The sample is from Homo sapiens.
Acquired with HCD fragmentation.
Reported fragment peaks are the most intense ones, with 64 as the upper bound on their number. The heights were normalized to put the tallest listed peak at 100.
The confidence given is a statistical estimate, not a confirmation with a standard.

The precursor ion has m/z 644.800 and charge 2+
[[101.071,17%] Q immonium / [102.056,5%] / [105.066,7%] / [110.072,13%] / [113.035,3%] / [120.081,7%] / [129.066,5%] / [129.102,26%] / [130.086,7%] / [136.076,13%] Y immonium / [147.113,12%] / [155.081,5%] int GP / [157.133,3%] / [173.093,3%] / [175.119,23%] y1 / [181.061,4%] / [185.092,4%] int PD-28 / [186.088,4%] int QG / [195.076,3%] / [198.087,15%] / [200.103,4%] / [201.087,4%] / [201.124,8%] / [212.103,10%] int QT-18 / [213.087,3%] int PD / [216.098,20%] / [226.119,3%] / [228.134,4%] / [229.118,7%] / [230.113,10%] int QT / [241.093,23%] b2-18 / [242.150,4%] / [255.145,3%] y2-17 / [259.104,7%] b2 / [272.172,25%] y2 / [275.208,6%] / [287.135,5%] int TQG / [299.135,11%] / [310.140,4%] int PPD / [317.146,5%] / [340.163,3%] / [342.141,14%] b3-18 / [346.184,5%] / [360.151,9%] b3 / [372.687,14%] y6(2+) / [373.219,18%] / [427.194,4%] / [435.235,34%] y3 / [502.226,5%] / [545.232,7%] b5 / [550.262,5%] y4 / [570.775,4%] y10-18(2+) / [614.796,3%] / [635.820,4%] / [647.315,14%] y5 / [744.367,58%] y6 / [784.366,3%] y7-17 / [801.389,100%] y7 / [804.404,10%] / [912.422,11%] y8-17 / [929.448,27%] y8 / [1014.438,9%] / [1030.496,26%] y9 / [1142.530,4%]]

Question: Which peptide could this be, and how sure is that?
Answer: [+43.0058]-SQTQGPPDYPR, 99%

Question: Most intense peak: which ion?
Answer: It is y7 at m/z 801.389: the last 7 residues (GPPDYPR), charge 1+.

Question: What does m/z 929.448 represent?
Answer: Assignment for m/z 929.448: y8, i.e. the last 8 residues (QGPPDYPR), charge 1+.

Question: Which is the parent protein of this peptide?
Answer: Large ribosomal subunit protein mL49 (MRPL49, Q13405), residues 27 to 37.